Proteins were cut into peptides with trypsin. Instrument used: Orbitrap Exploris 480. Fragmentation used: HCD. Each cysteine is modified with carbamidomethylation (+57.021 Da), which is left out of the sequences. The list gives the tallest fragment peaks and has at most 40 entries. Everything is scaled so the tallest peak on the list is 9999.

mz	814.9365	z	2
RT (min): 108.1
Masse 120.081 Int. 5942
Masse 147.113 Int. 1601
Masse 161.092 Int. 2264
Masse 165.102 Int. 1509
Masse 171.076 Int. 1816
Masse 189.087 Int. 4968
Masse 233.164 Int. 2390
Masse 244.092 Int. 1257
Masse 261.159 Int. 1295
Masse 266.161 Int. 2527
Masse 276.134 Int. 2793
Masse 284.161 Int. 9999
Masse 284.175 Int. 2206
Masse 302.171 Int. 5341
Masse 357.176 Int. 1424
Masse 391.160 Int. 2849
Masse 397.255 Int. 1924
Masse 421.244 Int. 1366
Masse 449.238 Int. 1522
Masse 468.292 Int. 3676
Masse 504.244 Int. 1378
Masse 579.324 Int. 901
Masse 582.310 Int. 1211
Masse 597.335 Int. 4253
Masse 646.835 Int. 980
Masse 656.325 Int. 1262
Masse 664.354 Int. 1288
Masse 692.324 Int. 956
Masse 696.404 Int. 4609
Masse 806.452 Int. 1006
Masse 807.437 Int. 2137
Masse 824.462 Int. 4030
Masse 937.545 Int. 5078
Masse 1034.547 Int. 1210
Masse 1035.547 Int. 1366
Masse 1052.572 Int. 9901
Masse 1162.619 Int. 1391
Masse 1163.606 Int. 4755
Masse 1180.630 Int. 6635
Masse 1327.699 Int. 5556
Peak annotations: 147.113 y1; 284.175 y2; 397.255 y3; 468.292 y4; 597.335 y5; 696.404 y6; 824.462 y7; 937.545 y8; 1052.572 y9; 1180.630 y10; 1327.699 y11; 664.354 y11++; 189.087 b2; 302.171 b3; 449.238 b4; 692.324 b6; 266.161 y2-H2O; 579.324 y5-H2O; 806.452 y7-H2O; 807.437 y7-NH3; 1035.547 y9-NH3; 1162.619 y10-H2O; 1163.606 y10-NH3; 582.310 y10-NH3++; 171.076 b2-H2O; 284.161 b3-H2O; 161.092 a2; 421.244 a4; 233.164 internal LF-CO; 244.092 internal QD; 261.159 internal LF; 276.134 internal FQ; 357.176 internal QDL; 391.160 internal FQD; 504.244 internal LFQD; 120.081 immonium F
Possible sequences: {"TSLFQDLQVEALHK": "high"}
Modified residues: none | Matched intensity: 96% | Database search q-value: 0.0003 | Observed mass: 1627.858 Da | Specificity: one end was not made by the enzyme | Stretches of unproven order: T1-S2